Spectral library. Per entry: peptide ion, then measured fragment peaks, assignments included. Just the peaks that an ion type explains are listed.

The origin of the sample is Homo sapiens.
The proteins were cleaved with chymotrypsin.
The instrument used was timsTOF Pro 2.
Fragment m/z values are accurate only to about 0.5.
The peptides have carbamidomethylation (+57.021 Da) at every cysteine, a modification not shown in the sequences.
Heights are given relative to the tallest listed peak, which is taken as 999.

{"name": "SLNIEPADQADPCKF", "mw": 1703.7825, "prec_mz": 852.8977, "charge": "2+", "m_z": [315.20,400.29,428.28,429.28,529.33,539.30,551.29,552.29,557.32,558.32,666.31,752.87,844.88,980.40,1148.49,1149.49,1154.51,1277.51,1278.52], "RelativeIntensity": [342,193,465,113,217,146,573,129,999,218,56,65,95,44,683,477,136,152,51], "ion": ["b(3)+","a(4)+","b(4)+","b(4)+ 13C","a(5)+","b(5)-H2O+","y(4)+","y(4)+ 13C","b(5)+","b(5)+ 13C","y(5)+","y(13)++","precursor-NH3++","y(8)+","y(10)+","y(10)+ 13C","b(11)+","y(11)+","y(11)+ 13C"]}
Estimated confidence: 99%

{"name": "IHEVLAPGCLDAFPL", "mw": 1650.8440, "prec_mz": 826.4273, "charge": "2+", "m_z": [229.19,376.25,489.27,592.37,593.33,603.32,638.84,645.39,663.40,664.41,712.37,799.42,989.47,1276.62,1423.66,1424.66], "RelativeIntensity": [830,93,88,282,62,130,683,60,999,152,94,108,114,60,210,106], "ion": ["y(2)+","y(3)+","b(9)++","b(5)+","b(5)+ 13C","b(11)++","b(12)++","b(6)-H2O+","b(6)+","b(6)+ 13C","b(13)++","b(8)-H2O+","y(9)+","b(12)+","b(13)+","b(13)+ 13C"]}
Estimated confidence: 99%